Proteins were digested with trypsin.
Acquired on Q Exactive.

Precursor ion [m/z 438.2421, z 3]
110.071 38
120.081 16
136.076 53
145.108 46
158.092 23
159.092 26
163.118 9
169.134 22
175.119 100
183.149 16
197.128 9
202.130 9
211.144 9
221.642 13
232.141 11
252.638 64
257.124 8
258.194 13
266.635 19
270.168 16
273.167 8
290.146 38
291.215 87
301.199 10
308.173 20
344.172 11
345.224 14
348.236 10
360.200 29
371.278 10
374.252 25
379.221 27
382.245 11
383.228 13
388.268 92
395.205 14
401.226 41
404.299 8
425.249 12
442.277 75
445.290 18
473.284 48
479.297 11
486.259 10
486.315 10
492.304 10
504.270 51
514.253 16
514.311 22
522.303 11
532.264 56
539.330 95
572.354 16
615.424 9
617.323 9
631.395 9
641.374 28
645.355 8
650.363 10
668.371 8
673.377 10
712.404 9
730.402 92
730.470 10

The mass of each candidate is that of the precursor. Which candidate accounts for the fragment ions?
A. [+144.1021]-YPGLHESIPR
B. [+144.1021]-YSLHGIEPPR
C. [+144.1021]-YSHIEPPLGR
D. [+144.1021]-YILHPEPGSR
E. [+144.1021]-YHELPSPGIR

Final answer: C, [+144.1021]-YSHIEPPLGR.

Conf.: 99%
Matched peaks:
110.071  imm H
136.076  imm Y
145.108  intact tag
158.092  y1-NH3
175.119  y1
183.149  int. PL-CO
211.144  int. PL
221.642  y4 2+
232.141  y2
266.635  b3 2+
270.168  y5 2+
308.173  b1
345.224  y3
395.205  b2
425.249  y4-NH3
442.277  y4
504.270  a3
514.253  b3-H2O
522.303  y5-NH3
532.264  b3
539.330  y5
650.363  y6-H2O
668.371  y6